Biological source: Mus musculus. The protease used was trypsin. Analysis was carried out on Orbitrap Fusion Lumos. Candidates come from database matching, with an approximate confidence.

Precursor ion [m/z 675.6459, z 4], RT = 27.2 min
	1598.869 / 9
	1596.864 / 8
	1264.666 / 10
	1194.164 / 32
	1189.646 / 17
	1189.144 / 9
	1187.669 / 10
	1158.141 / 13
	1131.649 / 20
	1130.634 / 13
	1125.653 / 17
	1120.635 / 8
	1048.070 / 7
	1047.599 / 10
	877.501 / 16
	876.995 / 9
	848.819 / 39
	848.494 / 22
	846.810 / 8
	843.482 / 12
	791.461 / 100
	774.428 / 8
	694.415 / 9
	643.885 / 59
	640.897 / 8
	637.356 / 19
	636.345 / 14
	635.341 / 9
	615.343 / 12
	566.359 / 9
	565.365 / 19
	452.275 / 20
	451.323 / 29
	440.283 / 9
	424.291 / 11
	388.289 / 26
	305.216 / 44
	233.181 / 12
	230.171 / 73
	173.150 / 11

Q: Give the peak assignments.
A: y1 = 451.32, y2 = 565.37, y3 = 694.42, y4 = 791.46, y6²⁺ = 640.90, b2 = 615.34, y4-NH3 = 774.43, b5-NH3²⁺ = 637.36, a1 = 424.29, whole tag = 305.22

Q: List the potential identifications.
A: (tmtpro)-FYK(tmtpro)ENEGK(tmtpro)PENK(tmtpro) (99%)

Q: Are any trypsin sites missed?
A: No cut occurred after K3, so the count is 1.

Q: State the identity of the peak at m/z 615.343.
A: m/z 615.343: b2, the first 2 residues (FY), charge 1+.

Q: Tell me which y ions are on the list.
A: y1, y2, y3, y4 and y6.